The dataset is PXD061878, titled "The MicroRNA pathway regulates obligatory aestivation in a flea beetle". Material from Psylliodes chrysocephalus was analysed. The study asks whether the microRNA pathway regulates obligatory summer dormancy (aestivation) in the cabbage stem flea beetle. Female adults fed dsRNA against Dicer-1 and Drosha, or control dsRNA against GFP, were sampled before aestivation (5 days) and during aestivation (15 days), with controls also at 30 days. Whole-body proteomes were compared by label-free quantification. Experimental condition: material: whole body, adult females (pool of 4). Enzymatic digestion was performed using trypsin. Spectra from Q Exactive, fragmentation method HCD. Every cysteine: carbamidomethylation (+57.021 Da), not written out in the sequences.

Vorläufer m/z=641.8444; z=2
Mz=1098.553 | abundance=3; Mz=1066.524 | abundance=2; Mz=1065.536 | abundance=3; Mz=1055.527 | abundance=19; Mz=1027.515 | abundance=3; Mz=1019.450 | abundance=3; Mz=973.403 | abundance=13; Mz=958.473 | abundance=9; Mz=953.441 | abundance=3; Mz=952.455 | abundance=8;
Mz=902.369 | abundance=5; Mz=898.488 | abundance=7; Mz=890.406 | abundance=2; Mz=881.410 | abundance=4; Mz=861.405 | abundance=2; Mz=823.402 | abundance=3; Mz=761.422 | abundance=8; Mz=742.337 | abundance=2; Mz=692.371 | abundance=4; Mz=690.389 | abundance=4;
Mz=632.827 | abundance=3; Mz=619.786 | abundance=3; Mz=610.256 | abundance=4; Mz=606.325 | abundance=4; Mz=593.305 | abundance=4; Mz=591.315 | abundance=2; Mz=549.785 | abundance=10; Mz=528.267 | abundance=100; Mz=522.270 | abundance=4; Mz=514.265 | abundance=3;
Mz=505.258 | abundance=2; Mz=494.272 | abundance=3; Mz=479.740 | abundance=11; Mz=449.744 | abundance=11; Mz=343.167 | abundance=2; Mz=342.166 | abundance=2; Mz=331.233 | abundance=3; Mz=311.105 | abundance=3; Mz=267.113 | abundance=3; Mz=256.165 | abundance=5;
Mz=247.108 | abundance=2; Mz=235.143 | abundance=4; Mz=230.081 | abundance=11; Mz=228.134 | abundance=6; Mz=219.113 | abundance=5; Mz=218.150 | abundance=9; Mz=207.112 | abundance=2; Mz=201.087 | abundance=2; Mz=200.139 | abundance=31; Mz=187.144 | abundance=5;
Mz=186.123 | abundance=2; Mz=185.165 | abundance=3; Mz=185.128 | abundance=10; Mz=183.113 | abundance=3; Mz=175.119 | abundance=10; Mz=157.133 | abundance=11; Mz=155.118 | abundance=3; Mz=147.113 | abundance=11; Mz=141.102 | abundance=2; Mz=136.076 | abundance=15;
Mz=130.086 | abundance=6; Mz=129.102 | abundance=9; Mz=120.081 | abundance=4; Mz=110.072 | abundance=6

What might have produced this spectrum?
ALAEHAVMELAK
Conf.: 0.99

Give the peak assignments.
y2-H2O at 200.139; y8^2+ at 449.744; y1 at 147.113; a2 at 157.133; b2 at 185.128; y10^2+ at 549.785; y2 at 218.150; y1-H2O at 129.102; y7 at 761.422; b9 at 952.455; y8 at 898.488; y1-NH3 at 130.086; Imm-H at 110.072; b3 at 256.165; b7 at 692.371; b6 at 593.305; y6 at 690.389; b5 at 522.270; y11^2+ at 606.325; y10 at 1098.553; y3 at 331.233; a5 at 494.272; y9 at 1027.515; b10 at 1065.536; b8 at 823.402; y9^2+ at 514.265; y9-H2O^2+ at 505.258; y5 at 591.315